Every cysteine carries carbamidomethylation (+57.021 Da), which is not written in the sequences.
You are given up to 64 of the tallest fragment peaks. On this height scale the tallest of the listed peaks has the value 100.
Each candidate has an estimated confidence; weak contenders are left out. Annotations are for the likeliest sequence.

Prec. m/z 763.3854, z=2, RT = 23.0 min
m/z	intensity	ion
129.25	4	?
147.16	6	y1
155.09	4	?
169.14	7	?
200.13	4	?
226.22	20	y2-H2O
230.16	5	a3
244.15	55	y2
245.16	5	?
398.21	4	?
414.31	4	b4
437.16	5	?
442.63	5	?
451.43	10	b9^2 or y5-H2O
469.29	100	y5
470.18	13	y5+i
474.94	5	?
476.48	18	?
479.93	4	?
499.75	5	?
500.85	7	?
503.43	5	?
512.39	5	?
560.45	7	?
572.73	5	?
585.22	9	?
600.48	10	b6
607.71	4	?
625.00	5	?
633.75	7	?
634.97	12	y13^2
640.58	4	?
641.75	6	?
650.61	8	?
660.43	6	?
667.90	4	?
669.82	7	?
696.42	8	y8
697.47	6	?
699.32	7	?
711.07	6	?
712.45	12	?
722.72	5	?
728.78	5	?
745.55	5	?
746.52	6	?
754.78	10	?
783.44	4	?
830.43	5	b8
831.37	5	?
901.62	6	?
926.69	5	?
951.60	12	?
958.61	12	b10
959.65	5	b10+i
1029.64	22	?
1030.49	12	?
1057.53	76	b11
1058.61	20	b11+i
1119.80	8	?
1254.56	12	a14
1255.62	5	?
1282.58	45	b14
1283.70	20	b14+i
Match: AADRADTEAGVPGAPK
P(correct): 0.99
Alternative assignments: -
PTMs: none
Chemical formula: C63H104N20O24
Monoisotopic mass: 1524.7532 Da
Precursor mass error: +2.0 ppm
Explained intensity: 59%
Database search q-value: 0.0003
Order taken from the database: A1-D3, A5-D6, T7-E8, A9-G10, P12-A14

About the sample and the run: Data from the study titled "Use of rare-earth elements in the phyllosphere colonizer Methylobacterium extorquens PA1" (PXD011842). Organism of origin: Methylorubrum extorquens PA1. The protein sample was treated with trypsin for digestion. Instrument: Orbitrap Fusion, HCD. The fragment scans are low resolution (about ±0.5 m/z).